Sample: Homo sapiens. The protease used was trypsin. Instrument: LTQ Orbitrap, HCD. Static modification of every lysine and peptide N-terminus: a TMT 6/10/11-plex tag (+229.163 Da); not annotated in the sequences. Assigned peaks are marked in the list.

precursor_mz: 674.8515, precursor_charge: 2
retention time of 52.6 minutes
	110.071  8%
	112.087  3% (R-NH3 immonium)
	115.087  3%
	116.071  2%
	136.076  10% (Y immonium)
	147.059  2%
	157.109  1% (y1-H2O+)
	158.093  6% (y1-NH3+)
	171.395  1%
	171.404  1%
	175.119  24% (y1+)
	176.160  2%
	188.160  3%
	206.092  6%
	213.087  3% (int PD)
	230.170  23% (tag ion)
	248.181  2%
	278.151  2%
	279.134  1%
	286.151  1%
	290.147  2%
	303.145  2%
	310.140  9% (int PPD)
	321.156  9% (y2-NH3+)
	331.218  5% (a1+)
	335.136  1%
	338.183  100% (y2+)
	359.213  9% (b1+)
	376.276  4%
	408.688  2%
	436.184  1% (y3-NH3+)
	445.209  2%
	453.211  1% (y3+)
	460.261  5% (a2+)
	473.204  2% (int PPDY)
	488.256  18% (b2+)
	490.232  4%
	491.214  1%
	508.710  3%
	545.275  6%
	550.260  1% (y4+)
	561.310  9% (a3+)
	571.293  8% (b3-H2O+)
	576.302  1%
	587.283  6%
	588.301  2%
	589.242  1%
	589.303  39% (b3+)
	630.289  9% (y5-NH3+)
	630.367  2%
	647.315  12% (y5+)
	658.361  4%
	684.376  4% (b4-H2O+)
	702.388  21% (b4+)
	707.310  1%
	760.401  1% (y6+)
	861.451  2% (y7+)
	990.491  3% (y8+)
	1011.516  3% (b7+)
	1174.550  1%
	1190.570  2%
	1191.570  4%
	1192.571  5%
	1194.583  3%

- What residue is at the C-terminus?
  Arginine (R).

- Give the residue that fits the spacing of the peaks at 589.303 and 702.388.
  Between the peaks lies a gap of 113.085, matching leucine or isoleucine (L/I), for which the residue mass is 113.084.

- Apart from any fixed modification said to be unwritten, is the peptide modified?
  No, there is none to report.

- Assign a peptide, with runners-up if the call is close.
  - EETIPPDYR [99%]

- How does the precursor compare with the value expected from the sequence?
  Theory gives m/z 674.8509; the error is then +0.8 ppm.

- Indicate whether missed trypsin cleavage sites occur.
  None were missed.

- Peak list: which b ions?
  b1, b2, b3, b4 and b7.